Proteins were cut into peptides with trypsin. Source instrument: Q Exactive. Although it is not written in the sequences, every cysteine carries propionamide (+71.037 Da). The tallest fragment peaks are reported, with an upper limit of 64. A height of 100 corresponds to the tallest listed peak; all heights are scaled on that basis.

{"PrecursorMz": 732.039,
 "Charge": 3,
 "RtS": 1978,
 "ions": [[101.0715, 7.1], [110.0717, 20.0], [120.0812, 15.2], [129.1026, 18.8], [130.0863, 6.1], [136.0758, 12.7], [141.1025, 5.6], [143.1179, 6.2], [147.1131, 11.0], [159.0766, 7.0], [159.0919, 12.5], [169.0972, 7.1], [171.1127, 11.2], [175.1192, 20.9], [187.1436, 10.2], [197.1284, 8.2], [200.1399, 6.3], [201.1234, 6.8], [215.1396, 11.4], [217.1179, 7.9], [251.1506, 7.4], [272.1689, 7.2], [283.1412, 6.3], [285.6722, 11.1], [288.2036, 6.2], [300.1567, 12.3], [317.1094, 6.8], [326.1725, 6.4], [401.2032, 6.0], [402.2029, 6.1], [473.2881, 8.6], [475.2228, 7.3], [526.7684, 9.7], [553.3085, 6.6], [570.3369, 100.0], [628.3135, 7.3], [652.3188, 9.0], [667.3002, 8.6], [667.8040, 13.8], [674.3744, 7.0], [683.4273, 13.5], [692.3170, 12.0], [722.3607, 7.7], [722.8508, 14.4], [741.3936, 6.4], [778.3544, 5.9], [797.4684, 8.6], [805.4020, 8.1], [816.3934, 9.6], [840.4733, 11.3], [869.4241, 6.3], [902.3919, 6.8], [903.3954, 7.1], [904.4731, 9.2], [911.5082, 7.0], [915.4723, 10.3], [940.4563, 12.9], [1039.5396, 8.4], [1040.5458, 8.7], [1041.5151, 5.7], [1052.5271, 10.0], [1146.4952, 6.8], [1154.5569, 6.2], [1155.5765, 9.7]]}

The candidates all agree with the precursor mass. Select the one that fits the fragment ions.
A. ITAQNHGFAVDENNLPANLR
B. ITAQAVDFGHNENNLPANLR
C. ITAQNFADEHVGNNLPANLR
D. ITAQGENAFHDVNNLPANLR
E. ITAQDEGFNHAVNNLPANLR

Selected: A, ITAQNHGFAVDENNLPANLR. Ion types: b and y; matched: 16 for A, 11 for B, 9 for C, 9 for D and 9 for E.

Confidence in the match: 99%
Labelled peaks:
ion	m/z
immonium Q	101.0715
immonium H	110.0717
immonium F	120.0812
internal PA-CO	141.1025
internal AV-CO	143.1179
internal PA	169.0972
internal AV	171.1127
y1	175.1192
a2	187.1436
b2-H2O	197.1284
b2	215.1396
internal PAN	283.1412
y5++	285.6722
y2	288.2036
y4	473.2881
y5-NH3	553.3085
y5	570.3369
y6	683.4273
b7	722.3607
y7	797.4684
b8	869.4241
y8	911.5082
b9	940.4563
b10	1039.5396
y9	1040.5458
b11	1154.5569
y10	1155.5765